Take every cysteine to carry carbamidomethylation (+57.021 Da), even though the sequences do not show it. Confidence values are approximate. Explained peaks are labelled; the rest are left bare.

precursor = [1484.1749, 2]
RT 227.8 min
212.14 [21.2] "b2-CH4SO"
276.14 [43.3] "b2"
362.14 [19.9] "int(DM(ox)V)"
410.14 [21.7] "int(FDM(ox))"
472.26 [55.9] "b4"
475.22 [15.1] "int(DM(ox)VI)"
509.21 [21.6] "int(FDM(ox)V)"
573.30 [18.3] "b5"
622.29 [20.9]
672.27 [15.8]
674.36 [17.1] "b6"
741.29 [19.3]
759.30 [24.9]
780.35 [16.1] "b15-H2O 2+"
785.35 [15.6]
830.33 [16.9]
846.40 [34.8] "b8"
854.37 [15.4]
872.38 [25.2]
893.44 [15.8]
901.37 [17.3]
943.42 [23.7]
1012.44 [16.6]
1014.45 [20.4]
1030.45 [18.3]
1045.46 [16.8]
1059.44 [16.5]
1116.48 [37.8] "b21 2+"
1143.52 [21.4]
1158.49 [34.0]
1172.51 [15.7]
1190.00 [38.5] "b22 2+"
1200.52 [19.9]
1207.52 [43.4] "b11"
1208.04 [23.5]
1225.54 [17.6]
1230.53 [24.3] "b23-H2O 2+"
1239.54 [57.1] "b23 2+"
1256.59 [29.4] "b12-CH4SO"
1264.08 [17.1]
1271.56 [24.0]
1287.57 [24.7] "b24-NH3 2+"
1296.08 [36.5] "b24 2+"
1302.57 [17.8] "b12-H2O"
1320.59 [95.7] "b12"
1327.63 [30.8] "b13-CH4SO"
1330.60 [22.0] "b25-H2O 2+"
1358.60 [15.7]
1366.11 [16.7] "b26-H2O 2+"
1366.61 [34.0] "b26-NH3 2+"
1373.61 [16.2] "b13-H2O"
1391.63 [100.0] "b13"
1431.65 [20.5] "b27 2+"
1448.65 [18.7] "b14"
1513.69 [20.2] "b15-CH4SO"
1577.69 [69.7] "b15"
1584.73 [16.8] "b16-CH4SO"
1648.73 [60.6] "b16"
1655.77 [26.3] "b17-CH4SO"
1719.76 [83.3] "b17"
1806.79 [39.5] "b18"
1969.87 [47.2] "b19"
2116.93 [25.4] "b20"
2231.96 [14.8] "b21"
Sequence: KM(ox)PVTTGDCSNIAGEAASYFDM(ox)VISAIS
Assignment confidence: 99%
Formula: C125H199N31O46S3
Monoisotopic mass: 2966.3348 Da
Cleavages seen: 20 of 27
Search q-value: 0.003

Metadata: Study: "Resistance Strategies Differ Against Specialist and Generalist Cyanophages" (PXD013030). Recorded for this sample: organism: Synechococcus; treatment: cyanophage infection. Proteolytic enzyme: trypsin. Fragmentation was carried out by HCD, with Q Exactive as the instrument.